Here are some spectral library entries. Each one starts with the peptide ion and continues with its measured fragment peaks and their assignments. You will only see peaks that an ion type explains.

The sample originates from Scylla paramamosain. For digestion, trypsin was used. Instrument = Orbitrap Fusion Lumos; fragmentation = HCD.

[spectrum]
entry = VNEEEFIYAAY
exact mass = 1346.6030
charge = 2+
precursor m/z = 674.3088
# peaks
102.0550|4 imm E;115.0867|6 int(AA-CO);120.0809|29 imm F;136.0757|100 imm Y;143.0815|4 int(AA);182.0811|62 y1;214.1187|9 b2;226.0822|3 int(NE-H2O);233.1650|7 int(FI-CO);235.1076|17 y2-H2O;
241.0819|6 int(EE-H2O);244.0929|13 int(NE);249.1234|4 int(EF-CO);249.1599|5 int(IY-CO);253.1184|19 y2;259.0927|10 int(EE);261.1601|5 int(FI);277.1188|7 int(EF);277.1550|5 int(IY);306.1450|4 y3-H2O;
343.1613|6 b3;348.1910|3 int(IYA);370.1244|4 int(EEE-H2O);373.1355|10 int(NEE);388.1346|4 int(EEE);388.1508|4 int(EEF-H2O);406.1610|8 int(EEF);455.1769|3 b4-NH3;472.2032|3 b4;502.1771|13 int(NEEE);
601.2450|6 b5;730.3044|3 b6-H2O;731.2874|5 b6-NH3;748.3142|12 b6;844.3726|3 b7-NH3;861.3986|5 b7
Reliability: 99%

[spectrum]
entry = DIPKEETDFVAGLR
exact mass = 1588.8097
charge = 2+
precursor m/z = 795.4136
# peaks
120.0808|61 imm F;158.0924|11 y1-NH3;175.1189|49 y1;201.1233|45 a2;228.1341|18 int(VAG);229.1178|9 b2;242.1496|9 int(AGL);337.1869|8 int(PKE-H2O);345.2238|8 y3;355.1974|15 int(PKE);
399.2361|7 y4-NH3;416.2607|11 y4;515.3287|9 y5;632.8312|9 y11^2;662.3978|61 y6;777.4254|15 y7;878.4724|36 y8;989.5043|10 y9-H2O;1007.5150|58 y9;1118.5475|17 y10-H2O;
1136.5573|100 y10;1264.6536|29 y11;1361.7046|22 y12
Reliability: 99%

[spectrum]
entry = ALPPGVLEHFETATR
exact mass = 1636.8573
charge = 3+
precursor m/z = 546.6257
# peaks
110.0713|57 imm H;120.0808|30 imm F;127.0866|10 int(PG-CO);155.0814|48 int(PG);157.1335|55 a2;158.0923|5 y1-NH3;175.1188|32 y1;185.1283|13 b2;243.1337|6 int(LE);249.0982|6 int(EH-H2O);
252.1340|5 int(PPG);254.1498|57 int(PGV);259.1400|8 y2-NH3;267.1086|8 int(EH);270.1811|5 int(GVL);276.1668|5 y2;285.1348|6 int(HF);347.2033|9 y3;351.2023|12 int(PPGV);367.2336|11 int(PGVL);
380.1926|7 int(LEH);431.2135|34 y7^2;448.2511|48 y4;452.9012|12 y12^3;464.2864|7 int(PPGVL);486.7294|8 y8-H2O^2;495.7346|7 y8^2;496.2759|14 int(PGVLE);552.2770|16 y9^2;559.2831|8 y5-H2O;
577.2932|62 y5;593.3292|26 int(PPGVLE);601.8107|9 y10^2;630.3215|30 y11^2;633.3348|16 int(PGVLEH);669.8414|7 y12-H2O^2;678.8478|49 y12^2;724.3614|100 y6;727.3742|12 y13^2;844.3938|5 y7-NH3;
861.4201|88 y7;972.4521|10 y8-H2O;990.4630|68 y8;1103.5472|46 y9;1202.6147|7 y10;1259.6375|22 y11;1356.6887|13 y12
Reliability: 99%

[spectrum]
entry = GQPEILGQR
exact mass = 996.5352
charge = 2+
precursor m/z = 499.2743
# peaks
101.0710|8 imm Q;102.0550|9 imm E;112.0870|10 imm R-NH3;158.0923|18 a2;169.0608|20 b2-NH3;175.1188|100 y1;186.0871|13 b2;340.1862|9 int(PEI);360.1982|13 y3;473.2823|25 y4;
586.3663|34 y5;715.4084|28 y6;812.4608|70 y7
Reliability: 99%